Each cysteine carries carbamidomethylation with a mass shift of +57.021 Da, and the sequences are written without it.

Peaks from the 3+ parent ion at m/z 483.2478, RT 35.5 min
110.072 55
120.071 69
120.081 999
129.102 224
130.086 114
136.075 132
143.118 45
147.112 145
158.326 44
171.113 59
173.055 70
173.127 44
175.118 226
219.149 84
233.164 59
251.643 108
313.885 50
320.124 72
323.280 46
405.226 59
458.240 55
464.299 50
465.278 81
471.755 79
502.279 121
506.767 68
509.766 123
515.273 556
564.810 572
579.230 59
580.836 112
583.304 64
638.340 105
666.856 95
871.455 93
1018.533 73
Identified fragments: imm H at 110.072 | imm F at 120.081 | b2 at 173.055 | y1 at 175.118 | y4++ at 251.643 | b3 at 320.124 | y3 at 405.226 | y7++ at 471.755 | y4 at 502.279 | y8-NH3++ at 506.767 | y8++ at 515.273 | y9++ at 564.810 | y10++ at 638.340 | y11++ at 666.856
Putative peptide: DGFVSFRHPMVR
P(correct): 99%
Other possibilities: nothing close
PTMs: none; Elemental formula: C65H98N20O16S; Mass error: +1.7 ppm; Bond coverage: 8 of 11; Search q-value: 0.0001; Protein: Nephrocystin 3-like N-terminal domain-containing protein (ASPBRDRAFT_162737, A0A1L9U5M6); Residues: 597-608; Observed mass: 1446.722 Da

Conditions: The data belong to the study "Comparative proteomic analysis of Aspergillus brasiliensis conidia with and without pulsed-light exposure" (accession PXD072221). Sample origin: Aspergillus brasiliensis CBS 101740. Experimental condition: strain: CBS 101740; material: conidia; treatment: untreated control; dose: 0 J/cm2. Proteolysis: trypsin. Acquired on Q Exactive HF.